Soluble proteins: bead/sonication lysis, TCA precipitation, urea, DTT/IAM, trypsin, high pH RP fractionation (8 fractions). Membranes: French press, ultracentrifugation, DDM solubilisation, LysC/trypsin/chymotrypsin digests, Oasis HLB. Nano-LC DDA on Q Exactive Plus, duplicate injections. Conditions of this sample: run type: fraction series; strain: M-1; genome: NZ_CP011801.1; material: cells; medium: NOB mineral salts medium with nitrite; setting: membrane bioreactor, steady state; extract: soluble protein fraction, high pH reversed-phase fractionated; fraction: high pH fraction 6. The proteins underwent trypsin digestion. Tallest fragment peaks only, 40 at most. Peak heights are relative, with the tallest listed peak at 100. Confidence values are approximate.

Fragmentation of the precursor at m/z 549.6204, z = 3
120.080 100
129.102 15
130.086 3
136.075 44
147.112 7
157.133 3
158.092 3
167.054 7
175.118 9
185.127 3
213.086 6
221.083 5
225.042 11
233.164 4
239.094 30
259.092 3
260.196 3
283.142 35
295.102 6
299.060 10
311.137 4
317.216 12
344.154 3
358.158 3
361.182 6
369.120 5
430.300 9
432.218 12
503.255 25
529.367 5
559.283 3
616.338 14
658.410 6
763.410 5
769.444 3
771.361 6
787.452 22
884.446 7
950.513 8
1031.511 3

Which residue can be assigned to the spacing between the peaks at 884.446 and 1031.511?
Between the peaks lies a gap of 147.065, matching phenylalanine (F), for which the residue mass is 147.068.

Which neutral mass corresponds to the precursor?
1645.839 Da [(m/z − 1.00728) × 3].

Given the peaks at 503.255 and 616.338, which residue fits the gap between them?
It works out to 113.083, which fits leucine or isoleucine (L/I) (residue mass 113.084).

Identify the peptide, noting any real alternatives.
1) FAKPDPDLFLAAGER [99%]

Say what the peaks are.
120.080 [imm F], 157.133 [internal-LA-CO], 158.092 [y1-NH3], 175.118 [y1], 185.127 [internal-LA], 213.086 [internal-PD], 344.154 [y3-NH3], 361.182 [y3], 432.218 [y4], 503.255 [y5], 559.283 [b5], 616.338 [y6], 763.410 [y7], 771.361 [b7], 884.446 [b8], 1031.511 [b9]
Apparently also in the isolation window: FYEEVLGLK, 2+, precursor 549.29. Ions: 147.112 [y1], 260.196 [y2], 311.137 [b2], 317.216 [y3], 430.300 [y4], 529.367 [y5], 658.410 [y6], 787.452 [y7], 950.513 [y8]